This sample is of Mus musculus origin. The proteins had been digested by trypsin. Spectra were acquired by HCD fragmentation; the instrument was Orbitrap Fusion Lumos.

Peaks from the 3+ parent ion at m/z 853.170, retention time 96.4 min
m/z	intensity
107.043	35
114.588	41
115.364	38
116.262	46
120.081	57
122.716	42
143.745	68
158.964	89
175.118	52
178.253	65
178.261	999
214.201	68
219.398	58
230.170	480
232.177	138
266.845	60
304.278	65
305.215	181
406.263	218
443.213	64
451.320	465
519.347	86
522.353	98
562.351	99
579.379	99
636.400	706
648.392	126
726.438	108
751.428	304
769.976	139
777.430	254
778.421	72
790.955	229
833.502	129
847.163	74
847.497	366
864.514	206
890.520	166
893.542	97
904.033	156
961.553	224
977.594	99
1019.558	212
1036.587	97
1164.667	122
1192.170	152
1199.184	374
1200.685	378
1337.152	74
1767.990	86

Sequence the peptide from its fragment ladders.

The precursor at m/z 853.170 with charge 3+ has a neutral mass of 2556.488 Da.

Start at 19.018 (water plus a proton) and follow the y series from the C-terminus:
y1 451.320: +432.302 = K(+304.21)
y2 579.379: +128.059 = Q
y3 636.400: +57.021 = G
y4 751.428: +115.028 = a gap consistent with D
y5 864.514: +113.086 = L/I
y6 977.594: +113.080 = L/I
Taking the last y ion from MH+ leaves 1579.90 = an unread stretch

Reading the b ions from the N-terminus, with a proton (1.007) as the start:
b1 406.263: +405.256 = T with the terminal +304.21
b2 519.347: +113.084 = L/I
b3 648.392: +129.045 = E
b4 777.430: +129.038 = E
b5 890.520: +113.090 = L/I
b6 1019.558: +129.038 = E

The complement of y 977.594 lies 561.35 from b 1019.558: a gap consistent with E + K(+304.21)

The steps fix [+304.2071]-TLEELE(561.35 Da)LL(115.028 Da)GQK[+304.2071], where a mass stands for residues that they leave open. L stands for leucine or isoleucine, which have the same mass.

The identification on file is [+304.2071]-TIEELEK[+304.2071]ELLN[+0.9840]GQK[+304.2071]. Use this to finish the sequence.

K[+304.2071]E weighs 561.345, for the gap of 561.35.
N[+0.9840] weighs 115.027, for the gap of 115.028.
Whole peptide: calculated 2556.483 Da, measured 2556.488.

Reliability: 99%
Assignments:
| m/z | ion |
|---|---|
| 636.40 | y3 |
| 451.32 | y1 |
| 847.50 | b9^2 |
| 751.43 | y4 |
| 777.43 | b4 |
| 790.96 | b8^2 |
| 961.55 | b11^2 |
| 406.26 | b1 |
| 1019.56 | b6 |
| 864.51 | y5 |
| 305.22 | cleaved tag |
| 890.52 | b5 |
| 904.03 | b10^2 |
| 769.98 | y8^2 |
| 648.39 | b3 |
| 726.44 | b7^2 |
| 562.35 | y2-NH3 |
| 977.59 | y6 |
| 579.38 | y2 |
| 519.35 | b2 |
| 847.16 | parent-H2O^3 |